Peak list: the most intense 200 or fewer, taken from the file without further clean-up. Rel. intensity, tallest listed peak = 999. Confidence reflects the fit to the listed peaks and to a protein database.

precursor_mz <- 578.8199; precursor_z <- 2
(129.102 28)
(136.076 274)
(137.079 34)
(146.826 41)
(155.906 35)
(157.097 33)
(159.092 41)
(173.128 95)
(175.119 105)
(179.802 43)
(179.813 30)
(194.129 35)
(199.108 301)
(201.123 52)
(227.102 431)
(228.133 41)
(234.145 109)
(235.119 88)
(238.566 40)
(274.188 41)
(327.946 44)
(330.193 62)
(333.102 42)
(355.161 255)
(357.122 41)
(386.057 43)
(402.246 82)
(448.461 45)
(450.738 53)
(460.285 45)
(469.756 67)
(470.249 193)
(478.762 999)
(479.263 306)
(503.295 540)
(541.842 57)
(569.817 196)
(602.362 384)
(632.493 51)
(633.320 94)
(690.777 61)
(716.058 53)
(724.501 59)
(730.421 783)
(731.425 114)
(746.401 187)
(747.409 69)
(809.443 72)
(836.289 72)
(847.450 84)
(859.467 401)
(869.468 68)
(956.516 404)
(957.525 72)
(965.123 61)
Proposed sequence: LSPEQVTQVR
Match confidence: 99%
Other contenders: none found
Modifications: none | Formula: C49H85N15O17 | Precursor mass error: +0.4 ppm | Explained intensity: 73% | Bond coverage: 8 of 9 | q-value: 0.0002 | From protein: Uncharacterized protein (THSYN_03460, A0A2K8U3F3) | Protein positions: 112-121 | Observed mass: 1155.625 Da | Residues whose order the peaks leave open: L1-S2
Interpreted peaks:
  478.762 y8(2+)
  730.421 y6
  503.295 y4
  227.102 int PE
  956.516 y8
  859.467 y7
  602.362 y5
  479.263 y8(2+) 13C
  199.108 int PE-28
  355.161 int PEQ
  569.817 precursor-18(2+)
  470.249 y8-17(2+)
  731.425 y6 13C
  175.119 y1
  173.128 a2
  402.246 y3
  957.525 y8 13C
  469.756 y8-18(2+)
  201.123 b2
  228.133 int QV
  274.188 y2

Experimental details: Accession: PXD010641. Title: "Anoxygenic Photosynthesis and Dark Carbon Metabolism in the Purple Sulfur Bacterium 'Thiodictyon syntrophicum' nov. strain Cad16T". The sample is from Candidatus Thiodictyon syntrophicum str. Cad16. Cleaved with trypsin. Fragmentation was carried out by HCD, with Q Exactive as the instrument.